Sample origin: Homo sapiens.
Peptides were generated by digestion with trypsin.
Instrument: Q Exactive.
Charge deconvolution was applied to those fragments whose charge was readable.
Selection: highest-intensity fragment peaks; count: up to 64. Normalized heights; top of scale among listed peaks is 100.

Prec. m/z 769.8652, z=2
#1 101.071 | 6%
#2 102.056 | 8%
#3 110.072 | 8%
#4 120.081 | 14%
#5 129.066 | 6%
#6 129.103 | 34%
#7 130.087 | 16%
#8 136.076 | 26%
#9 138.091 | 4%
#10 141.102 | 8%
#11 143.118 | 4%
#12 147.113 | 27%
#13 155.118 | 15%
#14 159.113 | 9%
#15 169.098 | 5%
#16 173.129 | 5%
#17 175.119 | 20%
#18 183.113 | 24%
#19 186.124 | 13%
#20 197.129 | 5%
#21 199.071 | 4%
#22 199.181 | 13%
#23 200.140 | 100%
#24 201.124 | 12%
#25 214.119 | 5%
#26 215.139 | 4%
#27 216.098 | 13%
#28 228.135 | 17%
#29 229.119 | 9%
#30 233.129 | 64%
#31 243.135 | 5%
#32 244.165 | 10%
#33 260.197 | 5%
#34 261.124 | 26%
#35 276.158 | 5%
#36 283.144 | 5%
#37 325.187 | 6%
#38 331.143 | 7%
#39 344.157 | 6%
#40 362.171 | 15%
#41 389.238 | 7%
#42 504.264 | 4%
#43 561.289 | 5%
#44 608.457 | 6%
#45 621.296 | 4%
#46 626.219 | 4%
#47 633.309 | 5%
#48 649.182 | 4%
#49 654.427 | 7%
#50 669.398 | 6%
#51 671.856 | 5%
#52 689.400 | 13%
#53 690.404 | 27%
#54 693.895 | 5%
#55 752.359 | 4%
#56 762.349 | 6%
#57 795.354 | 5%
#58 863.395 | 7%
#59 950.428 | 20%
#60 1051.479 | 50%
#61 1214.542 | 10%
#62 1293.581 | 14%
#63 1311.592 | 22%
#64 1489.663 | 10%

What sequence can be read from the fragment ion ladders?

Precursor at m/z 769.8652 and 2+, hence neutral mass 1537.716 Da.

y ladder from the C-terminus, baseline water + proton = 19.018:
y1 147.113: +128.095 = K
y2 276.158: +129.045 = E
y3 389.238: +113.080 = L/I
y4 504.264: +115.026 = D
y5 633.309: +129.045 = E
y6 762.349: +129.040 = E
y7 863.395: +101.046 = T
y8 950.428: +87.033 = S
y9 1051.479: +101.051 = T
y10 1214.542: +163.063 = Y
y11 1311.592: +97.050 = P
Delta (MH+ - last y): 227.13 = a gap (could be A + R, or L/I + N, or Q + V, in either order)

b series | from N-terminus | start H+ (1.007):
b2 228.135: +227.128 = a gap (could be A + R, or L/I + N, or Q + V, in either order)
b3 325.187: +97.052 = P

Result: [227.128 Da]PYTSTEEDLEK, incomplete where a mass is shown. L is written for L/I.

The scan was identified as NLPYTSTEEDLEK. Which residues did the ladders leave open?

NL accounts for the 227.128 gap (calc. 227.127).
The whole peptide comes to 1537.715 Da, against 1537.716 measured.

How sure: near certain
Annotated peaks: 200.140 -> a2, 233.129 -> PY-CO internal, 1051.479 -> y9, 129.103 -> y1-H2O, 147.113 -> y1, 261.124 -> PY internal, 136.076 -> Imm-Y, 1311.592 -> y11, 950.428 -> y8, 228.135 -> b2, 130.087 -> y1-NH3, 362.171 -> PYT internal, 1293.581 -> y11-H2O, 201.124 -> DL-CO internal, 1214.542 -> y10, 229.119 -> DL internal, 102.056 -> Imm-E, 389.238 -> y3, 863.395 -> y7, 762.349 -> y6, 325.187 -> b3, 243.135 -> LE internal, 276.158 -> y2, 633.309 -> y5, 215.139 -> LE-CO internal, 504.264 -> y4